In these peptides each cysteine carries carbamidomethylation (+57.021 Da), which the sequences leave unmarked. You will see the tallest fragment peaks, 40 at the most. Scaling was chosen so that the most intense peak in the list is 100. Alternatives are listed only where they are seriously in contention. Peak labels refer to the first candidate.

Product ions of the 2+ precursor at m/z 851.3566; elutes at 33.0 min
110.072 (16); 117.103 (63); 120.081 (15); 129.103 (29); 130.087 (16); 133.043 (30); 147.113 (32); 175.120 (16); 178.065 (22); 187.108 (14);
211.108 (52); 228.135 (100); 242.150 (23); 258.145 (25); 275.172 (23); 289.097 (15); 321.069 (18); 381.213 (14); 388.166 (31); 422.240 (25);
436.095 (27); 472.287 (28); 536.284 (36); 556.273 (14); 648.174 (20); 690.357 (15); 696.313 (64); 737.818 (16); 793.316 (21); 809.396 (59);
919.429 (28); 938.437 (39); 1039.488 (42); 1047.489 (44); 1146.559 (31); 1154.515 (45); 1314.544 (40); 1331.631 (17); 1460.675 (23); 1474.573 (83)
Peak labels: 147.113 (y1+ +K) | 275.172 (y2+ +Q) | 422.240 (y3+ +F) | 536.284 (y4+ +N) | 696.313 (y5+ +C) | 809.396 (y6+ +L) | 938.437 (y7+ +E) | 1039.488 (y8+ +T) | 1154.515 (y9+ +D) | 1314.544 (y10+ +C) | 1474.573 (y11+ +C) | 228.135 (b2+ +VQ) | 388.166 (b3+ +C) | 129.103 (y1-H2O+) | 130.087 (y1-NH3+) | 258.145 (y2-NH3+) | 793.316 (y12-NH3++) | 211.108 (b2-NH3+) | 289.097 (internal-QC) | 321.069 (internal-CC) | 436.095 (internal-CCD) | 120.081 (imm(F)) | 133.043 (imm(C(cam)))
Call: VQCCDTELCNFQK (99%)
Modified residues: only the fixed ones; Formula: C68H108N20O25S3; Share of listed intensity explained: 68%; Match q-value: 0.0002; Source protein: Integumentary mucin C.1-like (LOC116293436, A0A6P8HNV0); Stretches of unproven order: V1-Q2

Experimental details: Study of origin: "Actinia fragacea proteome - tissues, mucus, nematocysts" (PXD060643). The sample material stems from Actinia fragacea. The sample: extract: SDT buffer protein extract, trypsin digest. The digest was prepared with trypsin. The instrument in this experiment was Q Exactive HF; ions were fragmented by HCD.